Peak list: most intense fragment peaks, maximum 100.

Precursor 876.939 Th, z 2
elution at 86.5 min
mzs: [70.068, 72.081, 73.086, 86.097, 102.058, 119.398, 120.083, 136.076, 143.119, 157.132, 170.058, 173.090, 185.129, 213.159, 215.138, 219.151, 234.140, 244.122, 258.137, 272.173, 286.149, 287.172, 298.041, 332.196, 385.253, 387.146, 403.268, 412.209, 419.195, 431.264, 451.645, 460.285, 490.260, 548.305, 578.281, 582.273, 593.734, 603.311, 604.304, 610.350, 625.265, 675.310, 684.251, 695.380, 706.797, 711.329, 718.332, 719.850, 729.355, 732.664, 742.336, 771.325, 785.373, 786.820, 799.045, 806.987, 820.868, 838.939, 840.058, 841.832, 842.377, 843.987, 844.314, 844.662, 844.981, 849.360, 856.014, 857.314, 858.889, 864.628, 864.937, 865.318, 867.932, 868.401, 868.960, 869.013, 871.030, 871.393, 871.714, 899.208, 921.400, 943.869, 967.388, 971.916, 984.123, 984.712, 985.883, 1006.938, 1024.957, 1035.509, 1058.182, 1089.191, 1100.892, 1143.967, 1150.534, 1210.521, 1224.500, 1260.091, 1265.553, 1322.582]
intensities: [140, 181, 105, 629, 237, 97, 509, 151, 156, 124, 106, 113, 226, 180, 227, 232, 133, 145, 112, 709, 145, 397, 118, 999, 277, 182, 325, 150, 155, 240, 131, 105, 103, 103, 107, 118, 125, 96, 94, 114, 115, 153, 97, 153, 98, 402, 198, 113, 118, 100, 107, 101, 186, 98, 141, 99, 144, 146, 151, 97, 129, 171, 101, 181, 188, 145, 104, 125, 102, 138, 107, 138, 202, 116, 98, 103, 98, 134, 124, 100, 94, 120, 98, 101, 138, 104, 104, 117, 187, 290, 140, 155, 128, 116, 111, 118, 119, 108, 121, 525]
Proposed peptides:
1. IAFVGDDPENFYLPR (0.99)
Modified residues: none | Theoretical neutral mass: 1751.8519 Da | Explained intensity: 41% | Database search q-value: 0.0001 | Residues whose order the peaks leave open: I1-A2, P8-N10, P14-R15
Ion assignments:
332.196 → b3
272.173 → y2
86.097 → immonium L/I
1322.582 → y11
120.083 → immonium F
711.329 → y12++
403.268 → a4
1035.509 → y8
385.253 → y3
431.264 → b4
185.129 → b2
867.932 → precursor-H2O++
718.332 → b7
387.146 → int VGDD
72.081 → immonium V
695.380 → y5
136.076 → immonium Y
70.068 → immonium P
157.132 → a2
1265.553 → y10
868.401 → precursor-NH3++
1150.534 → y9
548.305 → y4
603.311 → b6

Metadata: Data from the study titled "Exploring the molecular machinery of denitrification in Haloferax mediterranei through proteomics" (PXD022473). Taxon: Haloferax mediterranei ATCC 33500. The sample: strain: R-4 (ATCC 33500); material: membrane fraction (detergent micelles); genotype: wild type; treatment: anaerobic with 50 mM nitrate (denitrifying); time: 6 days anaerobic incubation; medium: 20% salt water with 0.5% yeast extract; extract: Triton X-100 solubilised membrane proteins; method: reversed-phase peptide LC, positive ESI QTOF, Auto MS/MS. Peptides were generated by digestion with trypsin. Fragmentation mode: CID.